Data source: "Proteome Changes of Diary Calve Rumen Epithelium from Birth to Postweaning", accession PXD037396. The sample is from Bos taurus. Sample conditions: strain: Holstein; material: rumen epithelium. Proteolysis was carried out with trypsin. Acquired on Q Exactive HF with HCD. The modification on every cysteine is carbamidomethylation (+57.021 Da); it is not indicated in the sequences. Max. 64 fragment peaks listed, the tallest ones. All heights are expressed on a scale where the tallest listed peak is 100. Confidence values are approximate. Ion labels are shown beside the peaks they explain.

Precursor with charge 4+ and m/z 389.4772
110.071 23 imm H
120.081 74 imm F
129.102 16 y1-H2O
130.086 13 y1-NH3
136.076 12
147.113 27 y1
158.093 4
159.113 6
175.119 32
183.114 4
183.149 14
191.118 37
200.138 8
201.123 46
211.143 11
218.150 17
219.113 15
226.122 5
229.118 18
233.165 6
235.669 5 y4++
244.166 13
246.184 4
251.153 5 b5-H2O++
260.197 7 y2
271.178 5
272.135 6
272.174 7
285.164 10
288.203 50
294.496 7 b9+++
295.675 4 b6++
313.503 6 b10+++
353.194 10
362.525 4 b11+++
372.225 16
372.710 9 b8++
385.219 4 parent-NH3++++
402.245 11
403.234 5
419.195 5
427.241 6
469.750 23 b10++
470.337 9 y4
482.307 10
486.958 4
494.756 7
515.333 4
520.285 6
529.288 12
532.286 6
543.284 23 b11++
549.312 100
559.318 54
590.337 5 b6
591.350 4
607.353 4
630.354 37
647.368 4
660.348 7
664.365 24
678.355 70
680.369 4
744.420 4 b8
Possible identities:
1. PARPPAPGHGFPLIK	99%
Monoisotopic mass: 1553.8831 Da
Precursor error: -2.2 ppm
Bond coverage: 7 of 14
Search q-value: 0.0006
Protein: MICAL-like protein 1 (MICALL1, E1BBG2)
Protein's organism: Bos taurus
Measured neutral mass: 1553.880 Da
Residues whose order the peaks leave open: P1-A6, P7-G8, P12-L13